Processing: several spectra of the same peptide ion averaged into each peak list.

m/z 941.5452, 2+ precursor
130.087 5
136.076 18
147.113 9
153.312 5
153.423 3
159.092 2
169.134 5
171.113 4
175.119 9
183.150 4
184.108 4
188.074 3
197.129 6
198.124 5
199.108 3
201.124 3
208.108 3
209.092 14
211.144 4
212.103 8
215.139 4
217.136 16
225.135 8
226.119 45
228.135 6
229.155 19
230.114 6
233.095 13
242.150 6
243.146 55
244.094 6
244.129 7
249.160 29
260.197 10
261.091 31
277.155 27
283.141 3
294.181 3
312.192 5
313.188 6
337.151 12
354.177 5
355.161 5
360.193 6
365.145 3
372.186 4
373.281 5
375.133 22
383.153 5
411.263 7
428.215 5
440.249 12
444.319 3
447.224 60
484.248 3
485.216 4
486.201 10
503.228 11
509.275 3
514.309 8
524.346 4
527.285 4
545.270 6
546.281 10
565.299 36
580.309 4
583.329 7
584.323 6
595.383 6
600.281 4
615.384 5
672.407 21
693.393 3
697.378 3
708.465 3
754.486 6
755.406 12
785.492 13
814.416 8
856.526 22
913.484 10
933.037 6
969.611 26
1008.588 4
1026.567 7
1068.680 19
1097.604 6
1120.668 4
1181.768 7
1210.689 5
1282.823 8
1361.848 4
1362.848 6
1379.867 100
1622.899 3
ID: MENKPTLVIALGGNALLK [99%]
Formula: C84H148N22O24S
Theoretical neutral mass: 1881.0758 Da
Residues whose order the peaks leave open: M1-E2, G13-N14
What each peak is: y1-NH3 (130.087), y1 (147.113), internal LG (171.113), internal TL-H2O (197.129), internal PT (199.108), internal TL (215.139), internal LGG (228.135), a2 (233.095), internal ALG (242.150), internal NK (243.146), internal EN (244.094), y2 (260.197), b2 (261.091), internal PTL-H2O (294.181), internal PTL (312.192), internal ENK-H2O (354.177), internal ENK (372.186), y3 (373.281), b3 (375.133), internal PTLV (411.263), y4 (444.319), b4-H2O (485.216), b4-NH3 (486.201), b4 (503.228), internal PTLVI (524.346), internal PTLVIA (595.383), b5 (600.281), y6 (615.384), y7 (672.407), y15²⁺ (754.486), b15²⁺ (755.406), y8 (785.492), b7 (814.416), y9 (856.526), b8 (913.484), p-NH3²⁺ (933.037), y10 (969.611), b9 (1026.567), y11 (1068.680), b10 (1097.604), y12 (1181.768), b11 (1210.689), y13 (1282.823), y14-H2O (1361.848), y14-NH3 (1362.848), y14 (1379.867), b16 (1622.899)

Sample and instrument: Species: Escherichia coli. MS2 fragmentation method: HCD.